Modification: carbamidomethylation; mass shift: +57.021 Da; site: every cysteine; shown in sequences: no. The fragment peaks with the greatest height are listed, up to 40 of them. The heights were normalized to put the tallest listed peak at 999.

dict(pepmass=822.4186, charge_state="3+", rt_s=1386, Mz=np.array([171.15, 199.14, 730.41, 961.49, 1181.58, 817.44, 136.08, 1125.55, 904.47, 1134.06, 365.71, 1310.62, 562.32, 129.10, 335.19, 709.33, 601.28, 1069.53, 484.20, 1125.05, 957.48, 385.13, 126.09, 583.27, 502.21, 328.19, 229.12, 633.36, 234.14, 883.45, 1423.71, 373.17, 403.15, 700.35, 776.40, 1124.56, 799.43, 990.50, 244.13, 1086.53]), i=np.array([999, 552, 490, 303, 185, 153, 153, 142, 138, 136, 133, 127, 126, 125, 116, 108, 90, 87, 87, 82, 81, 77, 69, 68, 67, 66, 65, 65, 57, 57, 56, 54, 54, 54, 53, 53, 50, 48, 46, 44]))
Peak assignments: 126.09: immonium K(ac)-NH3, 129.10: y1-H2O, 136.08: immonium Y, 171.15: a2, 199.14: b2, 229.12: VE internal, 234.14: y2, 244.13: DK internal, 328.19: b3, 335.19: y3, 365.71: y7^2+, 373.17: GTDV internal, 403.15: EGTD internal, 562.32: y5, 583.27: b6-H2O, 601.28: b6, 633.36: y6, 700.35: b7, 730.41: y7, 776.40: y15^2+, 817.44: y8, 883.45: y17^2+, 904.47: y9, 961.49: y10, 990.50: y19^2+, 1069.53: y21^2+, 1124.56: y11, 1125.05: y22-H2O^2+, 1125.55: y22-H2O^2+ isotope, 1134.06: y22^2+, 1181.58: y12, 1310.62: y13, 1423.71: y14
Best match: VVEGTDVVDKIEGYGSSPAGK(ac)TSK (99%)
Intensity explained: 91%
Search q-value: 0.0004
From protein: Peptidyl-prolyl cis-trans isomerase (cypH, Q93J09)
Taxon: Streptomyces coelicolor
Order not fixed by the main ion series: G4-T5, V8-D9, G20-K21, S23-K24

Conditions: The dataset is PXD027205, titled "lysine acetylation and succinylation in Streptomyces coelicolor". The sample is from Streptomyces coelicolor. Proteolytic enzyme: trypsin. These are HCD spectra acquired on Q Exactive HF-X.